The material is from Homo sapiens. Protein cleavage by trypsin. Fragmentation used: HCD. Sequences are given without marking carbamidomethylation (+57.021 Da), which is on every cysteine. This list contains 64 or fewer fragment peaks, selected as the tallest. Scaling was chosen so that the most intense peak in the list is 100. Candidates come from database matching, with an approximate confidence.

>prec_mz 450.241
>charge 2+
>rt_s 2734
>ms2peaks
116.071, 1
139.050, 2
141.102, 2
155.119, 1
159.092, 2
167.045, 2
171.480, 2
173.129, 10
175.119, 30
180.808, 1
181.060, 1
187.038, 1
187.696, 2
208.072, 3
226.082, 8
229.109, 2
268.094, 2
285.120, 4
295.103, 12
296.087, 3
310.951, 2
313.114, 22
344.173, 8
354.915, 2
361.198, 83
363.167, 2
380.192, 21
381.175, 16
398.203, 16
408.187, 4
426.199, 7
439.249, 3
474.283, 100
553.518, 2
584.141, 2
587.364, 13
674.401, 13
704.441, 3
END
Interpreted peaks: 474.283: y3+ | 361.198: y2+ | 175.119: y1+ | 313.114: b3+ | 398.203: a4+ | 587.364: y4+ | 674.401: y5+ | 295.103: b3-H2O+ | 226.082: b2+ | 344.173: y2-NH3+ | 426.199: b4+ | 285.120: a3+ | 408.187: b4-H2O+ | 296.087: b3-NH3+ | 208.072: b2-H2O+ | 159.092: imm. W
Proposed peptide: [-17.0265]-QNSLLWR
Match probability: 99%
Formula: C41H62N12O11
Monoisotopic mass: 898.4661 Da
Intensity explained: 80%
Bonds covered: 5 of 6
Source protein: Lymphotoxin-alpha (LTA, P01374)
Position in protein: 74-80
Precursor neutral mass: 898.467 Da
Order taken from the database: Q1-N2